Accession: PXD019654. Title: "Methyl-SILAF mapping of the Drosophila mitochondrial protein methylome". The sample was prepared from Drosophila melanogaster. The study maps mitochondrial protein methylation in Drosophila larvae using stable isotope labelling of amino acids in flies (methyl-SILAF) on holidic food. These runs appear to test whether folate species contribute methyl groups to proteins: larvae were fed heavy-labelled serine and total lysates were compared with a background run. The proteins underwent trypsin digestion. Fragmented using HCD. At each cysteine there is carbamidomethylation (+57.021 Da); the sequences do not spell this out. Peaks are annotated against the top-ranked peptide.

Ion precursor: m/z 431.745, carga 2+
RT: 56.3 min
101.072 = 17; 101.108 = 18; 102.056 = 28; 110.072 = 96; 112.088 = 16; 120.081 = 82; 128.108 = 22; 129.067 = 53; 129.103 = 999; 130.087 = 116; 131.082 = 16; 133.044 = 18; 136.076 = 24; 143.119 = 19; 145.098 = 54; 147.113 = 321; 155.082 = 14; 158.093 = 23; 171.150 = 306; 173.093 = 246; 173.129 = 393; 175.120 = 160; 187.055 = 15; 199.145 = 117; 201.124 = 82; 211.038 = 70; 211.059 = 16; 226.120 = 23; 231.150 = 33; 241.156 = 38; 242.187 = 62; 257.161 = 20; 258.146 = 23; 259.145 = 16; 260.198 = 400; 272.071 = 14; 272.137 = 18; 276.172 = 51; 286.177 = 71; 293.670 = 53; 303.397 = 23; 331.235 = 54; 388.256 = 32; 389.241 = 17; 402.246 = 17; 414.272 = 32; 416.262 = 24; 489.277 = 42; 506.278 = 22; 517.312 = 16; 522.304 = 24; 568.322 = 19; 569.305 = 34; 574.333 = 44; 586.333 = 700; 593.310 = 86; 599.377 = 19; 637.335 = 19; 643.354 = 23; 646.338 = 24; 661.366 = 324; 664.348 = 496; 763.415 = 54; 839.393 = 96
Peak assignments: y1 175.12, y4 506.28, y5 593.31, y6 664.35, y7 763.42, b2 199.15, y1-17 158.09, y2-17 257.16, y6-18 646.34, a2 171.15, a3 242.19, VAS internal 258.15, R-17 immonium 112.09
Best hit: VVASTMVR
P(correct): 99%
PTMs: none | Bonds covered: 5 of 7 | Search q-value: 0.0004 | From protein: Serine/threonine-protein phosphatase Pgam5, mitochondrial (Pgam5, O46084) | Taxon: Drosophila melanogaster | Observed mass: 861.475 Da | Residues the ladder does not order: T5-V7